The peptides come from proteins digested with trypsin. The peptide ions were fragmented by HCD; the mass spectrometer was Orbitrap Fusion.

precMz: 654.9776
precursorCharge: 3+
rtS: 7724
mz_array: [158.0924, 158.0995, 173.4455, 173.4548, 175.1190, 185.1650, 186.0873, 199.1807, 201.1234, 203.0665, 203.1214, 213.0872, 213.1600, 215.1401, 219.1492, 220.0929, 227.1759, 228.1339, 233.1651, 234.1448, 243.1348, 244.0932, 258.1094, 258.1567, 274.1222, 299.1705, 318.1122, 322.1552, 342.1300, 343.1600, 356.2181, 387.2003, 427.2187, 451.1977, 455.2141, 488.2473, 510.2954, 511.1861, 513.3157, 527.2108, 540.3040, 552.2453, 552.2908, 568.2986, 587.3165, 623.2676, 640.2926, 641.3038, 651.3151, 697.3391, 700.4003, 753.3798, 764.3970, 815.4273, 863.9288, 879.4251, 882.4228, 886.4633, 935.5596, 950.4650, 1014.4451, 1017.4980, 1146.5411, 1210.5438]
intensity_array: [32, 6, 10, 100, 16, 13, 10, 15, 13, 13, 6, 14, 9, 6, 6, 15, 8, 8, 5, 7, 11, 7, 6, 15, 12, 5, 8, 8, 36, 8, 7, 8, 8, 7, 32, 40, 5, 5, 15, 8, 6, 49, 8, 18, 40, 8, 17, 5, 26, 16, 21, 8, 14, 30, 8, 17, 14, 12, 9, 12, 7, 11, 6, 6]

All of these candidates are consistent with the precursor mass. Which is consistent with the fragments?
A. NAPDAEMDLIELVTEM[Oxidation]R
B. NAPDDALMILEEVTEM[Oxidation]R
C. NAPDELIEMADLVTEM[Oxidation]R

Answer: C

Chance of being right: 0.99
Assigned peaks:
ion	m/z
y1	175.1190
y2	322.1552
y3	451.1977
y4	552.2453
y5	651.3151
y6	764.3970
y7	879.4251
y8	950.4650
y10	1210.5438
b2	186.0873
b5	527.2108
b6	640.2926
b7	753.3798
b8	882.4228
y2-CH4SO	258.1567
y3-CH4SO	387.2003
y4-CH4SO	488.2473
y5-CH4SO	587.3165
y6-CH4SO	700.4003
y7-CH4SO	815.4273
y8-CH4SO	886.4633
y9-CH4SO	1017.4980
y10-CH4SO	1146.5411
b6-NH3	623.2676
a2	158.0924
int. MAD	318.1122
int. PDE	342.1300
int. ELI	356.2181
int. PDEL	455.2141
int. PDELI	568.2986
int. PDELIE	697.3391